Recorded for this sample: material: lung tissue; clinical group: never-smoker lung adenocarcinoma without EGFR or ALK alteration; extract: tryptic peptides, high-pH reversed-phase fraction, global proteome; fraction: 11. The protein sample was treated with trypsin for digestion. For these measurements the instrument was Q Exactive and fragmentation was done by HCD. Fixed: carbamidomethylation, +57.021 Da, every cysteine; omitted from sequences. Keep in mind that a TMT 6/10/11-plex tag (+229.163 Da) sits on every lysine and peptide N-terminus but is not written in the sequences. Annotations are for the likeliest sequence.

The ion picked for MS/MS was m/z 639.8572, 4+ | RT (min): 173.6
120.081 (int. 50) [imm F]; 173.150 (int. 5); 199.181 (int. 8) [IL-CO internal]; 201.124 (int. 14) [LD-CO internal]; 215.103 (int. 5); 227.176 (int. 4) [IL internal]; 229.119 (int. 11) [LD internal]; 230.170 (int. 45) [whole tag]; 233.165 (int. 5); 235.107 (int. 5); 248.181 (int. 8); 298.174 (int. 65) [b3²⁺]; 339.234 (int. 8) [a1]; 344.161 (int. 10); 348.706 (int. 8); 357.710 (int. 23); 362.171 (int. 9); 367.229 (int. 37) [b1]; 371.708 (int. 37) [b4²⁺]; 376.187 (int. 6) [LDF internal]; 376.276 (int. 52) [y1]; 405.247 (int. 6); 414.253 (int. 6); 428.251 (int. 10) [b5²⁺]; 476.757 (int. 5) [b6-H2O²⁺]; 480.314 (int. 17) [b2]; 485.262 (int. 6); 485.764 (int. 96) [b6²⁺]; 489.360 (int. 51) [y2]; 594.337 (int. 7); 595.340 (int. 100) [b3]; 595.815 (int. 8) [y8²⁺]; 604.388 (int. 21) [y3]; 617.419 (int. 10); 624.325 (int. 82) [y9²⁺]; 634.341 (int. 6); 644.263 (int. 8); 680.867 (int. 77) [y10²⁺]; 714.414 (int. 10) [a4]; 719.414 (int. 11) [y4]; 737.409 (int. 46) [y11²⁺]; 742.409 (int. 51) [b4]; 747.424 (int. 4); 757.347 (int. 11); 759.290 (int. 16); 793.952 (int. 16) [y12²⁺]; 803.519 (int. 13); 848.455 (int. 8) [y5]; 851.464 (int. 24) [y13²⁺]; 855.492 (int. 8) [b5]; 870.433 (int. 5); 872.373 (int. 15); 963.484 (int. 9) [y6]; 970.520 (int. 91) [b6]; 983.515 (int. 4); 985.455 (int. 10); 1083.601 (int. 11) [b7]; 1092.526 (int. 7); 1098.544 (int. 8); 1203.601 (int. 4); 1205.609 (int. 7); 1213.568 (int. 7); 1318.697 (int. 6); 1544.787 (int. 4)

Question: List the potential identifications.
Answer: HLDFLDILLGARDEDDIK
Confidence: firm
Could also be: none in contention

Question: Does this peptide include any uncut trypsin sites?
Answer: 1, namely after R12.

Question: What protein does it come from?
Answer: Cytochrome P450 4B1 (CYP4B1, P13584), residues 282 to 299.

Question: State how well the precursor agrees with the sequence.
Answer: Calculation gives m/z 639.8573, hence an error of -0.2 ppm.

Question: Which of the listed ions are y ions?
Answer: y1, y2, y3, y4, y5, y6, y8, y9, y10, y11, y12 and y13.